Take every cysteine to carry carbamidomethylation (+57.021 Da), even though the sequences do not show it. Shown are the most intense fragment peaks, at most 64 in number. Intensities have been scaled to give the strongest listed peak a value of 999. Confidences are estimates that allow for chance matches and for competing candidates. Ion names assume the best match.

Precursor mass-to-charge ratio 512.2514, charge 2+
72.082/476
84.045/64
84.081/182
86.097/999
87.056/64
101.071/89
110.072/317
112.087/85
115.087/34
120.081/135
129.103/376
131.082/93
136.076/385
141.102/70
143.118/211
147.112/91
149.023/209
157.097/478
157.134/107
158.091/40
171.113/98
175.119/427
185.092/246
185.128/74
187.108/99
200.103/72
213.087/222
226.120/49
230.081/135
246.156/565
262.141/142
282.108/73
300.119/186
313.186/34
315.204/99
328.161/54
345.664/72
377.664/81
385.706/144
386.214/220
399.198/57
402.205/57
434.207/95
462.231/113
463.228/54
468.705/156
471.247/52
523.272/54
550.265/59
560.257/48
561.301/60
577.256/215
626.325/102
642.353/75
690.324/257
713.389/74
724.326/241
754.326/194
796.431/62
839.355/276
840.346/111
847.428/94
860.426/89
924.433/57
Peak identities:
mz,ion
175.119,y1 +R
550.265,y4 +M(ox)VE
754.326,y6 +GM(ox)
377.664,y6++
434.207,y7++ +L
924.433,y8 +G
157.097,b2 +VG
158.091,y1-NH3
690.324,y6-CH4SO
345.664,y6-CH4SO++
402.205,y7-CH4SO++
860.426,y8-CH4SO
129.103,a2
72.082,imm. V
84.045,imm. E-H2O
86.097,imm. L/I
112.087,imm. R-NH3
Best hit: VGLGM(ox)M(ox)VER
Reliability: 99%
Alternatives: none
Modified residues: oxidation on M5 and oxidation on M6
Precursor error: -0.6 ppm
Share of listed intensity explained: 38%
Cleavages seen: 5 of 8
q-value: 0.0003
Organism: Frankia alni
Precursor neutral mass: 1022.488 Da
Order not fixed by the main ion series: G4-M5, M6-E8
Probably mixed in: SPDFDTDAR/2 at m/z 512.22, with b2 185.092, y2 246.156, b3 300.119, y4 462.231, y5 577.256, y6 724.326, y7 839.355

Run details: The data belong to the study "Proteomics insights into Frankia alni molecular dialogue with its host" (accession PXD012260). This sample is of Frankia alni ACN14a origin. Sample details: strain: ACN14a. Protein cleavage by trypsin. Data were collected on Q Exactive.